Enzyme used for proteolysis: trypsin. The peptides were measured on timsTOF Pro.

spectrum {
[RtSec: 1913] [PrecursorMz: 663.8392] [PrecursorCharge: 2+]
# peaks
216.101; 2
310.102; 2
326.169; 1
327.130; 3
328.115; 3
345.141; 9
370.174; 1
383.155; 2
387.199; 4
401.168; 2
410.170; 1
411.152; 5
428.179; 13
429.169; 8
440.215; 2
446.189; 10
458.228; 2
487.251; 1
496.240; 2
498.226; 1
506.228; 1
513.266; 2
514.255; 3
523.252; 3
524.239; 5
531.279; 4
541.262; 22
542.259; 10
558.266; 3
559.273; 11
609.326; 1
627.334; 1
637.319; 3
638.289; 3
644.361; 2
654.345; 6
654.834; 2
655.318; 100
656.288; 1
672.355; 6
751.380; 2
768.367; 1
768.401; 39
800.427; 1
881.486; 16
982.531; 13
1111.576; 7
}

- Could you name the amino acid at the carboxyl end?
  Arginine (R)

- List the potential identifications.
  1. TNETIIPGNPDR, firm

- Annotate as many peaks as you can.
  387.199 (y3 +PDR), 558.266 (y5 +GN), 655.318 (y6 +P), 768.401 (y7 +I), 881.486 (y8 +I), 982.531 (y9 +T), 1111.576 (y10 +E), 216.101 (b2 +TN), 345.141 (b3 +E), 446.189 (b4 +T), 559.273 (b5 +I), 672.355 (b6 +I), 370.174 (y3-NH3), 638.289 (y6-NH3), 751.380 (y7-NH3), 327.130 (b3-H2O), 328.115 (b3-NH3), 428.179 (b4-H2O), 541.262 (b5-H2O), 654.345 (b6-H2O), 531.279 (a5), 644.361 (a6), 654.834 (prec-H2O²⁺), 458.228 (internal NETI)